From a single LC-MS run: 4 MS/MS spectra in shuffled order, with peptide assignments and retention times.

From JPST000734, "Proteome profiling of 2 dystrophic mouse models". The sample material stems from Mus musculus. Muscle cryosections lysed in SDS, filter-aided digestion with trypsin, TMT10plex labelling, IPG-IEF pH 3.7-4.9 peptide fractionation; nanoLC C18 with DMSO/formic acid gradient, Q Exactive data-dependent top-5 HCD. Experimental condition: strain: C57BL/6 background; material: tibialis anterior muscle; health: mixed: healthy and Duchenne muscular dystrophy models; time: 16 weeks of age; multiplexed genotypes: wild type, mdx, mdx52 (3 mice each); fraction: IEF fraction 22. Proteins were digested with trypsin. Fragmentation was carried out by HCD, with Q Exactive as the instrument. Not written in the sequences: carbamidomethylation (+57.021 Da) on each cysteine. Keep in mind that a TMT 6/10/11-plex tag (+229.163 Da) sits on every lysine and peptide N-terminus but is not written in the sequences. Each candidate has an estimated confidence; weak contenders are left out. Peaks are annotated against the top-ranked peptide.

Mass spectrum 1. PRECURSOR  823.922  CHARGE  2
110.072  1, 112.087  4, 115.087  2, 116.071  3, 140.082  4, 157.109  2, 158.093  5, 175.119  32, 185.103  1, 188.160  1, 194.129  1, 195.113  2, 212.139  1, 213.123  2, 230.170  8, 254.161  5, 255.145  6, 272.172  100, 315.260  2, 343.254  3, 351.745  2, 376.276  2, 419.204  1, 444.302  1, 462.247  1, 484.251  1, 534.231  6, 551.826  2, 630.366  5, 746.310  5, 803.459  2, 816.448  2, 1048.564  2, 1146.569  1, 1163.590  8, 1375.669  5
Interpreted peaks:
y1 +R: 175.119
y2 +P: 272.172
y4 +PD: 484.251
b1 +L: 343.254
b2 +T: 444.302
b4 +AD: 630.366
b7 +FRD: 1048.564
b8 +D: 1163.590
b10 +PD: 1375.669
y1-18: 157.109
y1-17: 158.093
y2-18: 254.161
y2-17: 255.145
b8-17: 1146.569
a1: 315.260
int. DFR: 419.204
int. DFRD: 534.231
immonium R-17: 112.087
cleaved tag: 230.170
Plausible peptides:
#1 LTADFRDDPDPR, 99%
Recorded at 36.4 min

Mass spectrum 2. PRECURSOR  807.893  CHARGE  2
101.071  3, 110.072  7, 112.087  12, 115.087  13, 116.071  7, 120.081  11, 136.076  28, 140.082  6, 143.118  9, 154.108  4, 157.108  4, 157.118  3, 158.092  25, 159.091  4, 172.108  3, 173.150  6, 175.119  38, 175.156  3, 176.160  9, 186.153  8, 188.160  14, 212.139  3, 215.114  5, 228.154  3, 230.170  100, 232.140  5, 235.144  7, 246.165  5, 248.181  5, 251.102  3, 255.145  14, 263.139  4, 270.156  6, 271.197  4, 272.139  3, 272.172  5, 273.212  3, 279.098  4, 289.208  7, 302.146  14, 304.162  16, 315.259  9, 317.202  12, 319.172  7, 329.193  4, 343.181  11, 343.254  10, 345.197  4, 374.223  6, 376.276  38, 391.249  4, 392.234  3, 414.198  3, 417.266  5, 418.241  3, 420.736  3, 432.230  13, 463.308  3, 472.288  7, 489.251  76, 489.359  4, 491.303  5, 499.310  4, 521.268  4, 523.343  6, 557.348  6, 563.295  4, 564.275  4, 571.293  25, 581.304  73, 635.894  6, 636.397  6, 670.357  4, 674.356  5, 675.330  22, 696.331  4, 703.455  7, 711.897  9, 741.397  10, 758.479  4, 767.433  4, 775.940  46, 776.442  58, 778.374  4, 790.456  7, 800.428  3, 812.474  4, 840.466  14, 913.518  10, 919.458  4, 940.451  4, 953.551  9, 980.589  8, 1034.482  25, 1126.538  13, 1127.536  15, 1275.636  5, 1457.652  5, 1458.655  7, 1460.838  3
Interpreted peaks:
y1 +R: 175.119
y2 +G: 232.140
y3 +S: 319.172
y4 +V: 418.241
y5 +Y: 581.304
y6 +D: 696.331
y8 +MI: 940.451
y9 +W: 1126.538
b1 +S: 317.202
b2 +G: 374.223
b3 +D: 489.251
b4 +W: 675.330
b6 +MI: 919.458
b7 +D: 1034.482
y1-18: 157.108
y1-17: 158.092
y2-17: 215.114
y3-17: 302.146
y5-18: 563.295
y5-17: 564.275
a1: 289.208
immonium R-17: 112.087
immonium Y: 136.076
immonium W: 159.091
cleaved tag: 230.170
y9 iso1: 1127.536
Plausible peptides:
#1 SGDWMIDYVSGR, 99%
Recorded at 53.9 min

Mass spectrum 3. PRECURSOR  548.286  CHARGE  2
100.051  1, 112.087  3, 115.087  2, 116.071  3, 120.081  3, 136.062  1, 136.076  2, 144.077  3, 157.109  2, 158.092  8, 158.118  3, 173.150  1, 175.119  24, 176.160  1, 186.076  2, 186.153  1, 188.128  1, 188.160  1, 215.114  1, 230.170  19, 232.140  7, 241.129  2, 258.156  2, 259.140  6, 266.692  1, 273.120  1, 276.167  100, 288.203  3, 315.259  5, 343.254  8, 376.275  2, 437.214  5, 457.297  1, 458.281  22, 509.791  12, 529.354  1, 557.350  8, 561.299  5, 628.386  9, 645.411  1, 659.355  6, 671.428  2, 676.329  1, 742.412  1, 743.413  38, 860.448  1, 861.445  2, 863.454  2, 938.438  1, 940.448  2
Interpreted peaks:
y1 +R: 175.119
y3 +FD: 437.214
b1 +L: 343.254
b2 +N: 457.297
b4 +SD: 659.355
y1-18: 157.109
y1-17: 158.092
y2-17: 273.120
a1: 315.259
immonium R-17: 112.087
immonium F: 120.081
cleaved tag: 230.170
Plausible peptides:
#1 LNSDFDR, 95%
Recorded at 32.9 min

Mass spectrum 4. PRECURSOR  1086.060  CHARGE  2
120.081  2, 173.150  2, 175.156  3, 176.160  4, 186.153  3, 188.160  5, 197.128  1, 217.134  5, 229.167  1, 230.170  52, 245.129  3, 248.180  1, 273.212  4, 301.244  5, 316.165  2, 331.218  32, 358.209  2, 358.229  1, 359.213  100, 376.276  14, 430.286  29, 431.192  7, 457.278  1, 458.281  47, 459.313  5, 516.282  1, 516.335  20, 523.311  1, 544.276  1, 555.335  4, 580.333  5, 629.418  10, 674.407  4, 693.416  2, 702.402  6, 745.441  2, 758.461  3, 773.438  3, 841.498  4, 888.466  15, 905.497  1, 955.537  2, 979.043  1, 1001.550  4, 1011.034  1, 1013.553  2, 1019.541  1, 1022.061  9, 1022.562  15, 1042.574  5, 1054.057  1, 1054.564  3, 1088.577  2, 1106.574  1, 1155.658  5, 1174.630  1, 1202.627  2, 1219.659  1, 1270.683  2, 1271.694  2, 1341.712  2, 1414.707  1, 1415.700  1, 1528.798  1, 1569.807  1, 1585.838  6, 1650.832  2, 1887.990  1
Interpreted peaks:
y1 +K: 376.276
y2 +M[+15.9949]: 523.311
y3 +G: 580.333
y4 +I: 693.416
b1 +E: 359.213
b2 +V: 458.281
b3 +P: 555.335
b4 +F: 702.402
b5 +A: 773.438
b6 +D: 888.466
b7 +L: 1001.550
b8 +S: 1088.577
b9 +N: 1202.627
y2-64: 459.313
y3-64: 516.335
y4-64: 629.418
y5-64: 758.461
y6-64: 905.497
y7-64: 1019.541
y8-64: 1106.574
y9-64: 1219.659
b11-64: 1414.707
a1: 331.218
a2: 430.286
a4: 674.407
a5: 745.441
a9: 1174.630
p-64^2+: 1054.057
int. VP: 197.128
int. PF-28: 217.134
int. PF: 245.129
int. PFA: 316.165
int. PFAD: 431.192
int. PFADL: 544.276
immonium F: 120.081
cleaved tag: 230.170
p-64^2+ iso1: 1054.564
b11-64 iso1: 1415.700
Plausible peptides:
#1 EVPFADLSNM[+15.9949]EIGM[+15.9949]K, 99%
Recorded at 53.2 min